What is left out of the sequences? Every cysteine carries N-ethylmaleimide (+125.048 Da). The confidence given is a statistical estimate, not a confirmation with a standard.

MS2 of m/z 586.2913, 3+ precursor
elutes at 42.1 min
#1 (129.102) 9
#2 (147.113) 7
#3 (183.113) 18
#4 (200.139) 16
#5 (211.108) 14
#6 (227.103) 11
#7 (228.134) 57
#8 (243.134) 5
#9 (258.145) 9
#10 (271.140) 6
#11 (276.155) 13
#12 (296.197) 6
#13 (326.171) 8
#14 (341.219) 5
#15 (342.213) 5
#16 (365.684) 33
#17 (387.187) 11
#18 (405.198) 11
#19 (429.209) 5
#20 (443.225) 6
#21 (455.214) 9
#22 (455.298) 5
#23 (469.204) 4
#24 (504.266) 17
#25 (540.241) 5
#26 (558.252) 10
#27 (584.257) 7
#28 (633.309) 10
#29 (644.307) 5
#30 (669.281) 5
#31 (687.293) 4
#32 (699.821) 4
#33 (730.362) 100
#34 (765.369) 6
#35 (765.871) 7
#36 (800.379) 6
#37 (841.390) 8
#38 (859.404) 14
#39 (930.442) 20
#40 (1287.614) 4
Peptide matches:
1) LNIEDK(+114.04)AEPEVEEK (prob. 99%)
Elemental formula: C74H121N19O30; Calculated mass: 1755.8527 Da; Mass error: -0.3 ppm; Intensity explained: 87%; Bond coverage: 11 of 13; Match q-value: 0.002; Source protein: Protein LSM14 homolog car-1 (car-1, Q9XW17); Precursor neutral mass: 1755.852 Da
Ion assignments: y1-18 at 129.102 | y1 at 147.113 | a2 at 200.139 | b2-17 at 211.108 | EP internal at 227.103 | b2 at 228.134 | IE internal at 243.134 | y2-18 at 258.145 | y2 at 276.155 | PEV internal at 326.171 | b3 at 341.219 | y6^2 at 365.684 | y3-18 at 387.187 | y3 at 405.198 | DK(+114.04)A internal at 429.209 | K(+114.04)AE internal at 443.225 | EPEV internal at 455.214 | y4 at 504.266 | EDK(+114.04)A internal at 558.252 | PEVEE internal at 584.257 | y5 at 633.309 | y10^2 at 644.307 | y11-18^2 at 699.821 | y6 at 730.362 | y12^2 at 765.369 | y12^2+i at 765.871 | y7-18 at 841.390 | y7 at 859.404 | y8 at 930.442 | y10 at 1287.614

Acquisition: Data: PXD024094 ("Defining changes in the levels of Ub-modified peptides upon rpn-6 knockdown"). Species of origin: Caenorhabditis elegans. Experimental condition: material: whole worms; genotype: wild type; time: day 5 of adulthood; extract: diGly (K-ε-GG) peptide enrichment; treatment: rpn-6 RNAi. Proteolytic enzyme: trypsin. Setup: Q Exactive HF, HCD.